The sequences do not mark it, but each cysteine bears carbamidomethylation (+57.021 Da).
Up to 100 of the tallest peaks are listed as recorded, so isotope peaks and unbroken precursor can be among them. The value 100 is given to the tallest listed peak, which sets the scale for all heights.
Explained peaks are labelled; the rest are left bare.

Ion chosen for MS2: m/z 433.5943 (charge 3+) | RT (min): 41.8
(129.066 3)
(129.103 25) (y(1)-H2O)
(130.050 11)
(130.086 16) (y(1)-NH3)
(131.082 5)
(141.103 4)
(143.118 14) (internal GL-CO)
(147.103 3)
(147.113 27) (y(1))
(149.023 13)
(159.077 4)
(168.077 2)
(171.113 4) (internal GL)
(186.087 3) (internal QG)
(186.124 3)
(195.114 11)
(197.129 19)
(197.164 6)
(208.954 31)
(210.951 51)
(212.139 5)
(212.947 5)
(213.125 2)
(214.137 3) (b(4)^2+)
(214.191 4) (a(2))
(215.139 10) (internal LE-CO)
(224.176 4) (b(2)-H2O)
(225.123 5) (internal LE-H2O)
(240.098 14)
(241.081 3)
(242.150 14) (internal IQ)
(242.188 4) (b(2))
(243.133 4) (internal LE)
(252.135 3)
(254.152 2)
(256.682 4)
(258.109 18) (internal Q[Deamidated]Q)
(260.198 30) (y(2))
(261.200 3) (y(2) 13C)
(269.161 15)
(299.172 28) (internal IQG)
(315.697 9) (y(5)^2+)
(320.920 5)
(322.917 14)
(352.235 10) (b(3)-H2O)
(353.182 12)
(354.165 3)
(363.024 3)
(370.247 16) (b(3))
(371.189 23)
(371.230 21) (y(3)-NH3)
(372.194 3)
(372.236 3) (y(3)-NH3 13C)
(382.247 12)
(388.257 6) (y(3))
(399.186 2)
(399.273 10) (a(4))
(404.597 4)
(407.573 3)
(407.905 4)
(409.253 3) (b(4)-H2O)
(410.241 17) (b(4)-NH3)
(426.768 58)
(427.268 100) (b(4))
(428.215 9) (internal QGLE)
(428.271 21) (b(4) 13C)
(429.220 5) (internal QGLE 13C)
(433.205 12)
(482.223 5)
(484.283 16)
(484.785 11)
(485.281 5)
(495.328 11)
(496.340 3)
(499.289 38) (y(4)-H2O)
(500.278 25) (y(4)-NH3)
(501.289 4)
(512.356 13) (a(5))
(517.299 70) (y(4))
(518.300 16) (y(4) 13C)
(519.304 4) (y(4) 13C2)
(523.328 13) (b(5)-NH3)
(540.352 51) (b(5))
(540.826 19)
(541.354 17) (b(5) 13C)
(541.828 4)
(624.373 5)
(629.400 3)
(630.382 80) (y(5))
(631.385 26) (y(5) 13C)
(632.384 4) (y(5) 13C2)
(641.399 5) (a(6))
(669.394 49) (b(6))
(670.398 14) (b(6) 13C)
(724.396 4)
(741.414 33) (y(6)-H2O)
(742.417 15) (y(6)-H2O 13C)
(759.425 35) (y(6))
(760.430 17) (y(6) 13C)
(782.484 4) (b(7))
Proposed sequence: KIQGLELQ[Deamidated]QIK
Confidence: strong, 95%
Other candidates: n/a
Mods: deamidation on Q8
Precursor mass error: +0.4 ppm
Share of listed intensity explained: 68%
Bonds covered: 9 of 10
Protein match: PX domain-containing protein kinase-like protein (PXK, Q7Z7A4)
Protein positions: 256-266
Observed mass: 1297.761 Da

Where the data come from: Taxonomy: Homo sapiens. The digestion used trypsin. Fragmentation = HCD.